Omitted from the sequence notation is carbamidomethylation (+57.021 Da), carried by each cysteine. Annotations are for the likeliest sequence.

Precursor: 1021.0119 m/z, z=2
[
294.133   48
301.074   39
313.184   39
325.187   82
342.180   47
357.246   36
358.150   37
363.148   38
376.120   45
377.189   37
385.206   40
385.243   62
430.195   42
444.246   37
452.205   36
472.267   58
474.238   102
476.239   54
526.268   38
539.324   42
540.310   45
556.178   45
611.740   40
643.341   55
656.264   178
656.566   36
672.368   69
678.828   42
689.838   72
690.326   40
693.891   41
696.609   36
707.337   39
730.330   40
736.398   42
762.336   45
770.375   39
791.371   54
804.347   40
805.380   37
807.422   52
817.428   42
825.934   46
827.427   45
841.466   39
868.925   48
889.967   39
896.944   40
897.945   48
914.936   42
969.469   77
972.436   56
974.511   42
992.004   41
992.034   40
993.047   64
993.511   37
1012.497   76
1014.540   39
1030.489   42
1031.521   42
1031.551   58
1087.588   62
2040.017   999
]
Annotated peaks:
474.238 y4
1012.497 precursor-NH3^2
385.243 b4
472.267 b5
914.936 y17^2
804.347 b8
896.944 b17^2
377.189 y3
357.246 a4
What it could be:
  VLATSGCDLLTVHAEPQVM (confidence 70%)

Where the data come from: The sample derives from Caulobacter vibrioides NA1000. Recorded for this sample: strain: NA1000; medium: PYE. Digested with trypsin. The experiment used timsTOF Pro as its mass spectrometer.